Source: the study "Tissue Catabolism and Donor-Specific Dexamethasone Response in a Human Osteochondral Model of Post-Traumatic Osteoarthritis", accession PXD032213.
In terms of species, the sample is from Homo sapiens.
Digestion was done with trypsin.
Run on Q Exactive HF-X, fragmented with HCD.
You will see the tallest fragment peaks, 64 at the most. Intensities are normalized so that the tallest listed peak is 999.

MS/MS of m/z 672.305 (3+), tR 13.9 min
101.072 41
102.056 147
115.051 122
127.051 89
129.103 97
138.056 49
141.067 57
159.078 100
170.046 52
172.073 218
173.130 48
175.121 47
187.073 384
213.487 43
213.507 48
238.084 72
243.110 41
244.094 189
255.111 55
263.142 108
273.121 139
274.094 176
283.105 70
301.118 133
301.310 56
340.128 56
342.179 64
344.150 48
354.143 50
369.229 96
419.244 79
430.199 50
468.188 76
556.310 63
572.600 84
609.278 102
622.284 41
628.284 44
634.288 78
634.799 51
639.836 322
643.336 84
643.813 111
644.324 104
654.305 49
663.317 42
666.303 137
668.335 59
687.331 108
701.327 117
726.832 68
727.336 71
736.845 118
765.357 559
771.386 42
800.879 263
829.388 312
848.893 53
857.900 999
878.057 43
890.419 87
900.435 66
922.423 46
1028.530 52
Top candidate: GGGEGGAGADEEKEQSHRPF
ID confidence: 99%
Chemical formula: C82H123N27O33
Intensity explained: 68%
Bond coverage: 16 of 19
Taxon: Homo sapiens
Measured neutral mass: 2013.893 Da
Termini: one end was not made by the enzyme
Annotation:
263.142  y2+
419.244  y3+
556.310  y4+
643.336  y5+
771.386  y6+
900.435  y7+
1028.530  y8+
643.813  y10++
701.327  y11++
736.845  y12++
765.357  y13++
800.879  y14++
829.388  y15++
857.900  y16++
922.423  y17++
634.288  y18+++
115.051  b2+
172.073  b3+
301.118  b4+
634.799  y10-H2O++
848.893  y16-H2O++
283.105  b4-H2O+
340.128  b5-H2O+
468.188  b7-H2O+
273.121  a4+
666.303  p-H2O+++
159.078  int. GE-CO
187.073  int. GE
243.110  int. GGAG
244.094  int. GGE
101.072  immonium Q
102.056  immonium E